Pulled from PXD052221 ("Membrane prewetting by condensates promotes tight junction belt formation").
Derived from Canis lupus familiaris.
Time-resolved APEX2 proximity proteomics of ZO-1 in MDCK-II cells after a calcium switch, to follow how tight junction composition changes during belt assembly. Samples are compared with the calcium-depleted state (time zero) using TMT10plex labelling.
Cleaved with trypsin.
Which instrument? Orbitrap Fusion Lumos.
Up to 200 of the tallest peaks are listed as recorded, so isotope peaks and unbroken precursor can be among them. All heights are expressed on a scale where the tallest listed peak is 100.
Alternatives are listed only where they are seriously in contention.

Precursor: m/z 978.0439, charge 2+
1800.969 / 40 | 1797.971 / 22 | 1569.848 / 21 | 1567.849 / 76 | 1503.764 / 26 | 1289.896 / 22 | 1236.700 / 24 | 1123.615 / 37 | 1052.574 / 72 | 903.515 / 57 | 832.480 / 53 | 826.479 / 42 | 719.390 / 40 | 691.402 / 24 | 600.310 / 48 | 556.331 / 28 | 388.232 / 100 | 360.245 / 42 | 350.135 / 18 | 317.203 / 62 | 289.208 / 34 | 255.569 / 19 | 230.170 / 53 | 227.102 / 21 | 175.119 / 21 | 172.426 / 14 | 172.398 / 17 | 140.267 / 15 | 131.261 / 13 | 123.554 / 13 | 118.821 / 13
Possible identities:
#1 [+229.1629]-SAPAYLAPELLPDVNR (prob. 99%)
Modified residues: a TMT 6/10/11-plex tag on the N-terminus
Chemical formula: C86[13C]4H144N21[15N]O26
Theoretical neutral mass: 1954.0727 Da
Mass error: +0.3 ppm
Intensity explained: 67%
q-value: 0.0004
Observed mass: 1954.073 Da
Order not shown by the fragments: A2-A4, P8-E9, P12-D13, V14-N15
Assigned peaks: 175.12 y1 | 600.31 y5 | 826.48 y7 | 1052.57 y9 | 1123.62 y10 | 1236.70 y11 | 317.20 b1 | 556.33 b4 | 719.39 b5 | 832.48 b6 | 903.52 b7 | 1567.85 b13 | 289.21 a1 | 360.25 a2 | 691.40 a5 | 227.10 internal PE | 230.17 tag ion